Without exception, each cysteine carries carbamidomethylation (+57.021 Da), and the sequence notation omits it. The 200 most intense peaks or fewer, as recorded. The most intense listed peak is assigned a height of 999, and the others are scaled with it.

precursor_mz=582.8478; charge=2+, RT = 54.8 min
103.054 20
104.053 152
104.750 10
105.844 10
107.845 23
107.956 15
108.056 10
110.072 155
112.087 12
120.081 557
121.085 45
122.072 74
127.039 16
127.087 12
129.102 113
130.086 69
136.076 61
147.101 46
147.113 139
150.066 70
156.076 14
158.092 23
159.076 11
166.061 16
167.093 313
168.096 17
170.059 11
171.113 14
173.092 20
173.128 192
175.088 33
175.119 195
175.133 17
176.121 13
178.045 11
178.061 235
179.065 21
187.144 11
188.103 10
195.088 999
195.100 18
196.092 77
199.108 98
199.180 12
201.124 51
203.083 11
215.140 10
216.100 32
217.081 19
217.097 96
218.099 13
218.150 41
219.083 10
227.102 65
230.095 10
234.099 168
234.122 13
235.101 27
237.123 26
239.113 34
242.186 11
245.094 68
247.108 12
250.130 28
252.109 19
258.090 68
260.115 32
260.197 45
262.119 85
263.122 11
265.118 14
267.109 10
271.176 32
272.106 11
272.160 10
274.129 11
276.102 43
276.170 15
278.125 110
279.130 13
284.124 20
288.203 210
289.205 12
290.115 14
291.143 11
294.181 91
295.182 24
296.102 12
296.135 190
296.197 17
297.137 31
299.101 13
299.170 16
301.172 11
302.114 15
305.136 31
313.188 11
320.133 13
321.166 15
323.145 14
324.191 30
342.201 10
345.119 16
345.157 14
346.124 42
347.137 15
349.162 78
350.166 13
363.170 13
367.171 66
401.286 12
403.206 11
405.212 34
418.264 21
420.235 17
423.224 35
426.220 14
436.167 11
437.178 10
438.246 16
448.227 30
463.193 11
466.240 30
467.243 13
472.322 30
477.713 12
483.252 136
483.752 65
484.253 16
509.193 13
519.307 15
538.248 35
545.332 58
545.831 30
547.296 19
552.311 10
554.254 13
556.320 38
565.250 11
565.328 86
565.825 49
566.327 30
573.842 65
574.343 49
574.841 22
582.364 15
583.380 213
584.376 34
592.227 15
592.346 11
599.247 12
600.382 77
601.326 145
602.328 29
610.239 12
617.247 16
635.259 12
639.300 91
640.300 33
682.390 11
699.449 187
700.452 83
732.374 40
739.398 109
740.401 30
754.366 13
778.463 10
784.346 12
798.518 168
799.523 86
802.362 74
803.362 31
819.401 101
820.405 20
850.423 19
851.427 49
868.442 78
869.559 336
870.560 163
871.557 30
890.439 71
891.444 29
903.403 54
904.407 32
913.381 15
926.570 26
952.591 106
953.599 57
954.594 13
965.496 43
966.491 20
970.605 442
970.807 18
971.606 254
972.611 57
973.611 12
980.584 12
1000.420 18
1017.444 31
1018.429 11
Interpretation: GHTAVVQALLR
Certainty: 99%
Also possible: n/a
Elemental formula: C51H89N17O14 | Monoisotopic mass: 1163.6775 Da | Precursor error: +3.1 ppm | Share of listed intensity explained: 46% | Source protein: Uncharacterized protein (CHLRE_11g482001v5, A0A2K3D8S7) | Residues: 790-800 | Protein's organism: Chlamydomonas reinhardtii | Order taken from the database: G1-H2
Explained peaks:
195.09: b2
970.61: y9
869.56: y8
167.09: a2
971.61: y9 iso1
288.20: y2
175.12: y1
296.14: b3
699.45: y6
798.52: y7
870.56: y8 iso1
110.07: imm. H
278.13: b3-H2O
952.59: y9-H2O
799.52: y7 iso1
700.45: y6 iso1
349.16: b4-H2O
600.38: y5
196.09: b2 iso1
367.17: b4
573.84: precursor-H2O++
545.33: y10-H2O++
953.60: y9-H2O iso1
972.61: y9 iso2
574.34: precursor-H2O++ iso1
239.11: HT internal
271.18: y2-NH3
297.14: b3 iso1
466.24: b5
472.32: y4
448.23: b5-H2O
545.83: y10-H2O++ iso1
871.56: y8 iso2
158.09: y1-NH3
574.84: precursor-H2O++ iso2
173.09: TA internal
547.30: b6-H2O
168.10: a2 iso1
438.25: a5
299.17: VQA internal
171.11: AV internal
954.59: y9-H2O iso2
350.17: b4-H2O iso1
279.13: b3-H2O iso1
176.12: y1 iso1
467.24: b5 iso1
112.09: imm. R-NH3
401.29: y3
973.61: y9 iso3
289.21: y2 iso1
313.19: QAL internal
272.16: TAV internal

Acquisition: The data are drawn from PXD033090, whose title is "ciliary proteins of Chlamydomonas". Derived from Chlamydomonas reinhardtii. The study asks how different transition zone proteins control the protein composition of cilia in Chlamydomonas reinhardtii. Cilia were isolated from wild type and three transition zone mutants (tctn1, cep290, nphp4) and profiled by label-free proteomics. The sample: strain: 21gr (CC-1690, mt+); genotype: wild type; material: cilia. Cleavage enzyme: trypsin. The instrument was Q Exactive HF, and the fragmentation method was HCD.